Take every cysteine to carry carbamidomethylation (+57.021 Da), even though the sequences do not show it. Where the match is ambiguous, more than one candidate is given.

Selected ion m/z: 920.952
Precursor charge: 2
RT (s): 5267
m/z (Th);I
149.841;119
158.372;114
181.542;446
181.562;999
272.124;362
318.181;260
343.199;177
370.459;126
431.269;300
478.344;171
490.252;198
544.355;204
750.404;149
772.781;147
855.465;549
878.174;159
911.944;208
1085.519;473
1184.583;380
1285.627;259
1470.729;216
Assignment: VGDVGQTVDDPYTTFVK
Confidence: 90%
Modified residues: none
Theoretical neutral mass: 1839.8891 Da
Matched intensity: 41%
Precursor neutral mass: 1839.889 Da
Peptide ends: one end was not made by the enzyme
Assignments:
272.124	b3
855.465	y7
911.944	p-H2O++
1085.519	y9
1184.583	y10
1285.627	y11
1470.729	y13

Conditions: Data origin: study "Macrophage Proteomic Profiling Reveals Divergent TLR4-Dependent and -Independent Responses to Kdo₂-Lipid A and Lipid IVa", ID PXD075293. Organism(s): Mus musculus. Conditions of this sample: strain: immortalized bone-marrow-derived macrophages (iBMDM); material: cells; genotype: AOAH knockout; treatment: Pam3CSK4 priming then transfected Kdo2-lipid A (double stimulation); time: 6 h priming then 24 h transfection. Protein cleavage by trypsin. These are HCD spectra acquired on LTQ Orbitrap Elite.